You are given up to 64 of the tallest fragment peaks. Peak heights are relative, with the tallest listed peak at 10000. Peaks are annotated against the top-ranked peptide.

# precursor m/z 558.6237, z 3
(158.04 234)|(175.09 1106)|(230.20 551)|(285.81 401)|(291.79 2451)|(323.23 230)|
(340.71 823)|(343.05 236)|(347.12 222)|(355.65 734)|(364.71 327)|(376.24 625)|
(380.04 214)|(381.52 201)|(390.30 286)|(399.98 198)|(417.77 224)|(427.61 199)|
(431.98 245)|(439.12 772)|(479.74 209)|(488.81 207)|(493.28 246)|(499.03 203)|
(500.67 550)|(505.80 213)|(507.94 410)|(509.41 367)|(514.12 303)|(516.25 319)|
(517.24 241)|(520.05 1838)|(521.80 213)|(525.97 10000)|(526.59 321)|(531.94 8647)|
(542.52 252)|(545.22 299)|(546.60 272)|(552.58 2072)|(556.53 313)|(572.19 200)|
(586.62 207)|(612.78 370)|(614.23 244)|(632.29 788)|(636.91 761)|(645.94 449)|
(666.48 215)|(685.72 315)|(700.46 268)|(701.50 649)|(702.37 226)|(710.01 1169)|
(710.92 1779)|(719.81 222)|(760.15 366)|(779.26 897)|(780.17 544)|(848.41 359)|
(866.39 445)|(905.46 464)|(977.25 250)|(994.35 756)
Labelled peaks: 175.09: y1 +R | 545.22: y4 +LQE | 632.29: y5 +S | 779.26: y6 +F | 390.30: y6++ | 866.39: y7 +S | 340.71: b3++ +[TMT6plex]-IRT[Phospho] | 521.80: b6++ +QSF | 158.04: y1-NH3 | 291.79: b3-H3PO4++ | 355.65: b4-H3PO4++ | 516.25: b7-H3PO4++ | 636.91: b9-H3PO4++ | 701.50: b10-H3PO4++ | 525.97: precursor-H3PO4+++ | 552.58: precursor-H2O+++ | 780.17: y6 iso1
Candidates: {"[TMT6plex]-IRT[Phospho]QSFSLQER": "98%"}
Calculated mass: 1672.8501 Da; Mass error: -0.5 ppm; Share of listed intensity explained: 45%; Backbone bonds with an ion: 6 of 10; Protein's organism: Homo sapiens; Order not shown by the fragments: I1-T3, L8-E10

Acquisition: Sample source (organism): Homo sapiens. The study asks how the liver proteome and phosphoproteome change when chronic hepatitis C is treated with direct-acting antivirals. Paired liver biopsies from 8 patients, taken before and immediately after treatment, were TMT-labelled and analysed for global proteins and phosphopeptides. Lysates reduced, alkylated, methanol/chloroform precipitated, LysC/trypsin digested, TMT10plex labelled, pooled; Fe-NTA phosphopeptide enrichment; nanoLC C18 Orbitrap, SPS-MS3 (HCD) and a second HCD-MS2 ion-trap analysis. Sample conditions: material: liver biopsy; clinical group: chronic hepatitis C virus infection; treatment: before and after direct-acting antiviral therapy mixed in TMT plex. MS used: Orbitrap Fusion. Fragments were measured at unit resolution, so match them within 0.5 m/z.